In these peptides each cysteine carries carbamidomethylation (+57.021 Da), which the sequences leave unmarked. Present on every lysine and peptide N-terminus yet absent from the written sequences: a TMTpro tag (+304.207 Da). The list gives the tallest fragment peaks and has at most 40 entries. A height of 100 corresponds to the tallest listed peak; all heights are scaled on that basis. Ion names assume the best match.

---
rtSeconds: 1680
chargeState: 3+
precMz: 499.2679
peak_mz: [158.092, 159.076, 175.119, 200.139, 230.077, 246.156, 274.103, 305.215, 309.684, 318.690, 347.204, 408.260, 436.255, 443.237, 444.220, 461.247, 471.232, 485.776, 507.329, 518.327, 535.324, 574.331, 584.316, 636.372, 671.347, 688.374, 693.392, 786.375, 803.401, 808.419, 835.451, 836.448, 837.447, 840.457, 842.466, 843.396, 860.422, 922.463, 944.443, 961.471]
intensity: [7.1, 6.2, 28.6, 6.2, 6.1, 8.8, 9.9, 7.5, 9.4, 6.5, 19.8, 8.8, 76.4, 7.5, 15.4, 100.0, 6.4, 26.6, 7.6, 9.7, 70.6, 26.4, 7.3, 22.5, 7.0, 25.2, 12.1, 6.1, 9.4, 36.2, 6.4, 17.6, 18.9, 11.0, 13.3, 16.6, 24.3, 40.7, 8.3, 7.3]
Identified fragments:
mz,ion
175.119,y1
246.156,y2
347.204,y3
461.247,y4
574.331,y5
688.374,y6
803.401,y7
860.422,y8
961.471,y9
436.255,b1
535.324,b2
636.372,b3
693.392,b4
808.419,b5
922.463,b6
158.092,y1-NH3
443.237,y4-H2O
444.220,y4-NH3
671.347,y6-NH3
786.375,y7-NH3
843.396,y8-NH3
944.443,y9-NH3
408.260,a1
507.329,a2
159.076,int. TG
230.077,int. DN
274.103,int. TGD
305.215,intact tag
Candidates, best first: {"MVTGDNINTAR": 0.99}
Modified residues: only the fixed ones
Molecular formula: C55[13C]7H107N17[15N]2O21S
Precursor mass error: +2.2 ppm
Intensity explained: 82%
Bond coverage: 10 of 10
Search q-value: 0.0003

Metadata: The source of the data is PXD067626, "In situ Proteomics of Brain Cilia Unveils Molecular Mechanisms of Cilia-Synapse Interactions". The sample derives from Mus musculus. Recorded for this sample: extract: streptavidin-enriched biotinylated proteins; fraction: fraction 7. Digestion: trypsin. Note that fragmentation was by HCD.